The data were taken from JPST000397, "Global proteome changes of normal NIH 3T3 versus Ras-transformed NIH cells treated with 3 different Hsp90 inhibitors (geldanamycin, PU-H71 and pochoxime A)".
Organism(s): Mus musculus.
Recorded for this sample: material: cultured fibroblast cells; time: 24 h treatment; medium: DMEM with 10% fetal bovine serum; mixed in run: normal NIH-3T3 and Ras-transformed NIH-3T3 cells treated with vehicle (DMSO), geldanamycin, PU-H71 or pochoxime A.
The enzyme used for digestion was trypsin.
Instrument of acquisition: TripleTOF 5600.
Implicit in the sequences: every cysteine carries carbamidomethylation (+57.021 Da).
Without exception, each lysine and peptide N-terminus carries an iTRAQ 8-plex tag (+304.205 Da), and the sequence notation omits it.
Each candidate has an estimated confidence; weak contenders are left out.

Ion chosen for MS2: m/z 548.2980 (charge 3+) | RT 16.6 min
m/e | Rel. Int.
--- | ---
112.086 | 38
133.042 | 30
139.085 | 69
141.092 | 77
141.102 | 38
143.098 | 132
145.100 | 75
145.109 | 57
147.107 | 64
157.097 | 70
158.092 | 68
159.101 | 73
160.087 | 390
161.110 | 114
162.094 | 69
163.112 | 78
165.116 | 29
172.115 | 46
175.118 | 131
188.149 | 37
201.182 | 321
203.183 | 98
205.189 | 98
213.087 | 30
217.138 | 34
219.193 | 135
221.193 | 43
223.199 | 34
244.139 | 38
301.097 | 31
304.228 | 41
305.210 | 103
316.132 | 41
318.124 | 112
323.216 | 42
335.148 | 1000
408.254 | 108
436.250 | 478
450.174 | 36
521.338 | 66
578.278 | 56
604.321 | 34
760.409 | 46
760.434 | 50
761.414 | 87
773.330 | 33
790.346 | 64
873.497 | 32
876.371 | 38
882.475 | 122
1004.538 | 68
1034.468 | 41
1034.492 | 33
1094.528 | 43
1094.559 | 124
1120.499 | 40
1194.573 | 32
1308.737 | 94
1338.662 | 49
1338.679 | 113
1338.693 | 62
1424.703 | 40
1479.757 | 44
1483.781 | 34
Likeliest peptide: MLPDKDCR
Assignment confidence: 99%
Modified residues: only the fixed ones | Molecular formula: C55[13C]14H119N19[15N]2O20S2 | Precursor mass error: -4.3 ppm | Explained intensity: 45% | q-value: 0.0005 | Stretches of unproven order: P3-D4
Peak assignments: 112.086 = Imm-R-17, 133.042 = Imm-C(cam), 158.092 = y(1)-17, 175.118 = y(1), 213.087 = internal PD, 305.210 = whole tag, 318.124 = y(2)-17, 335.148 = y(2), 408.254 = a(1), 436.250 = b(1), 450.174 = y(3), 521.338 = a(2), 604.321 = y(7)(2+), 760.409 = internal PDKD, 761.414 = b(4), 882.475 = y(4), 1094.559 = y(6), 1308.737 = b(6)